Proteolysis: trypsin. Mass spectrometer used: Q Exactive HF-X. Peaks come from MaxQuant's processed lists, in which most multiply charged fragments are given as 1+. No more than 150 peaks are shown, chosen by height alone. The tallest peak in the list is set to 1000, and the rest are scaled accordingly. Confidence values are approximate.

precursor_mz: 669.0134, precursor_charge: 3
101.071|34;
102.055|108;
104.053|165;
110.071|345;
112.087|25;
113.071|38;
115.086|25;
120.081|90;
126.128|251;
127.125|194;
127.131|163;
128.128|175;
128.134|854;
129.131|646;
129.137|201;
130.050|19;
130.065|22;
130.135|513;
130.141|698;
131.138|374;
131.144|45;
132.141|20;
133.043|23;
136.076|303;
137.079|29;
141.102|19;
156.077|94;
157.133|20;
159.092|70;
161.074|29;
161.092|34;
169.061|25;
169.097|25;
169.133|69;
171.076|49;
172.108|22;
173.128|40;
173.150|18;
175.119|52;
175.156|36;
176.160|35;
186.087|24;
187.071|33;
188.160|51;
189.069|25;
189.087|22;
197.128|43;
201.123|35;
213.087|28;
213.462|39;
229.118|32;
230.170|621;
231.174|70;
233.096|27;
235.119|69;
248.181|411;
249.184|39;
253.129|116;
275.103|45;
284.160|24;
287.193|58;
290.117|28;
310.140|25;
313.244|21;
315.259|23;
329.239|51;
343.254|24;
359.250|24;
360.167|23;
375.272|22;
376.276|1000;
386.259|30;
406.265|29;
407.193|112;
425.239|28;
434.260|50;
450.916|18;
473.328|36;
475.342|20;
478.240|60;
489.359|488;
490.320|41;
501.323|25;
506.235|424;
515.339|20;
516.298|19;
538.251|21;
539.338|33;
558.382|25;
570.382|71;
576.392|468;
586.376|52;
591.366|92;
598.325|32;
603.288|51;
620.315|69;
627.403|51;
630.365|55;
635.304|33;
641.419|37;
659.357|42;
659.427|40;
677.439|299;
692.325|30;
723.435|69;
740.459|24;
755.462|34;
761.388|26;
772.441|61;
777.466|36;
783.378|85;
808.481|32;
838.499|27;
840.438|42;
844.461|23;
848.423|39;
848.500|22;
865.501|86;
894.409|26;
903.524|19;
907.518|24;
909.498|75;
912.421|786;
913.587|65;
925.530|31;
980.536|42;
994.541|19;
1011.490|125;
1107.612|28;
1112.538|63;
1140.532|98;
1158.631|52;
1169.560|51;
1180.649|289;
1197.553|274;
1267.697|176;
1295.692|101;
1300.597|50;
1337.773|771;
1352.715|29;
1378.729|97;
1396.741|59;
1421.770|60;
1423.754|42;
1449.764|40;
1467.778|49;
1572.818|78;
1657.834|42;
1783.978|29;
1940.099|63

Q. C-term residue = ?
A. Lysine, i.e. K.

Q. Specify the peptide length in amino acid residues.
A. The peptide is 16 residues long.

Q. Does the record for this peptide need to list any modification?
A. Yes. Modification entry: acetylation on the N-terminus and a TMT 6/10/11-plex tag on K16.

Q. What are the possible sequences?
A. [Acetyl]-SYGRPPPDVEGMTSLK[TMT6plex], probability 99%

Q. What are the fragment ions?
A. 102.055 (a1), 104.053 (imm(M)), 112.087 (imm(R-NH3)), 126.128 (reporter), 127.125 (reporter), 127.131 (reporter), 128.128 (reporter), 128.134 (reporter), 129.131 (reporter), 129.137 (reporter), 130.135 (reporter), 130.141 (reporter), 131.138 (reporter), 131.144 (reporter), 132.141 (reporter 13C), 136.076 (imm(Y)), 137.079 (imm(Y) 13C), 161.074 (int GM-CO), 161.092 (int TS-CO), 169.061 (int EG-H2O), 171.076 (int TS-H2O), 173.128 (int SL-CO), 187.071 (int EG), 189.069 (int GM), 189.087 (int TS), 201.123 (int SL), 213.087 (int PD), 229.118 (int VE), 230.170 (cleaved tag), 231.174 (cleaved tag 13C), 233.096 (int MT), 275.103 (b2-H2O), 290.117 (int GMT), 310.140 (int PPD), 359.250 (y1-NH3), 376.276 (y1), 407.193 (int PPPD), 478.240 (a4), 489.359 (y2), 506.235 (b4), 538.251 (int PPDVE), 558.382 (y3-H2O), 576.392 (y3), 603.288 (b5), 635.304 (int PPPDVE), 659.427 (y4-H2O), 677.439 (y4), 808.481 (y5), 865.501 (y6), 894.409 (b8-H2O), 912.421 (b8), 994.541 (y7), 1011.490 (b9), 1112.538 (a10), 1140.532 (b10), 1169.560 (a11), 1197.553 (b11)

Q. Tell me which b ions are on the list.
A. b4, b5, b8, b9, b10 and b11.